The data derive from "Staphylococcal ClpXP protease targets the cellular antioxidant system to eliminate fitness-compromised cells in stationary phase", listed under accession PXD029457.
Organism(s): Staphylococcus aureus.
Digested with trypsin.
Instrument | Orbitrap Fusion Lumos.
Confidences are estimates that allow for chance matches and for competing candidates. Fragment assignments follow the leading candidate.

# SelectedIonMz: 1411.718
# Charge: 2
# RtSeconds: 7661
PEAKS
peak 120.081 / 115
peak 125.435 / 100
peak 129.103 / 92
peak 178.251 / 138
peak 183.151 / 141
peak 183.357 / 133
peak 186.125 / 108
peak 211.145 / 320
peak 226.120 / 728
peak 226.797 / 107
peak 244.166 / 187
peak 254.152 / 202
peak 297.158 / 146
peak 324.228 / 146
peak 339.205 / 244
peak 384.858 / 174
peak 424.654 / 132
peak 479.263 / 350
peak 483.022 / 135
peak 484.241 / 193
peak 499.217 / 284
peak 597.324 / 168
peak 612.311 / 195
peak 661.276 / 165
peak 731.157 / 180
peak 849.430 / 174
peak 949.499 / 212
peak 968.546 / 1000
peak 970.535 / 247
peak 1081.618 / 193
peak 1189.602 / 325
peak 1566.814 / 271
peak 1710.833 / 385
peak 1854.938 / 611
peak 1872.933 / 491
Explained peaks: 1566.814 b14, 949.499 y9, 484.241 b5, 597.324 b6
Leading candidate: DGTPIILLNDHYTLGSYPQIGTIASY - 0.60